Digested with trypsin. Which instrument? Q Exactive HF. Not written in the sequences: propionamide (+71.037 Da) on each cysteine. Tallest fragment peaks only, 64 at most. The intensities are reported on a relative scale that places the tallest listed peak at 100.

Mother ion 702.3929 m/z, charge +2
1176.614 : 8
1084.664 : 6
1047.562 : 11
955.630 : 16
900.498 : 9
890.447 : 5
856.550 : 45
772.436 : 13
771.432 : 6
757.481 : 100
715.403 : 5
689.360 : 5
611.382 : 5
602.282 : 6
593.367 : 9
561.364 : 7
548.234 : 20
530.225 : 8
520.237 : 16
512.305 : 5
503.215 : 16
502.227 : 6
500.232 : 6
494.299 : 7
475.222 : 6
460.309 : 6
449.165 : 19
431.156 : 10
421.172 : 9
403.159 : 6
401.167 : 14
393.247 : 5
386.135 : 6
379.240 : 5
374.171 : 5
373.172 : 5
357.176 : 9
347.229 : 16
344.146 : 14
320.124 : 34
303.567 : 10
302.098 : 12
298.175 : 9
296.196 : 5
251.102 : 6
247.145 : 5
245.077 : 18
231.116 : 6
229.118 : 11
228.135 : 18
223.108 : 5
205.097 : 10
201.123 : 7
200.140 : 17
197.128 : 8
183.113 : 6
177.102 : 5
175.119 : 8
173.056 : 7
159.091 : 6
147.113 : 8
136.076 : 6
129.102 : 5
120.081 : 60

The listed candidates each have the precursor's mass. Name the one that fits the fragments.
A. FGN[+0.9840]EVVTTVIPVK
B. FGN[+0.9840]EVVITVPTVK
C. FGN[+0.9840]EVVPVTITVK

C.

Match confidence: near certain
Peaks accounted for: 147.113 [y1 +K] | 347.229 [y3 +TV] | 460.309 [y4 +I] | 561.364 [y5 +T] | 757.481 [y7 +PV] | 379.240 [y7(2+)] | 856.550 [y8 +V] | 955.630 [y9 +V] | 1084.664 [y10 +E] | 205.097 [b2 +FG] | 320.124 [b3 +N[+0.9840]] | 449.165 [b4 +E] | 548.234 [b5 +V] | 129.102 [y1-H2O] | 431.156 [b4-H2O] | 530.225 [b5-H2O] | 177.102 [a2] | 421.172 [a4] | 520.237 [a5] | 173.056 [internal GN[+0.9840]] | 183.113 [internal VT-H2O] | 197.128 [internal VP] | 201.123 [internal VT] | 229.118 [internal EV] | 245.077 [internal N[+0.9840]E] | 296.196 [internal VVP] | 298.175 [internal PVT] | 302.098 [internal GN[+0.9840]E] | 344.146 [internal N[+0.9840]EV] | 401.167 [internal GN[+0.9840]EV] | 512.305 [internal PVTIT] | 120.081 [immonium F]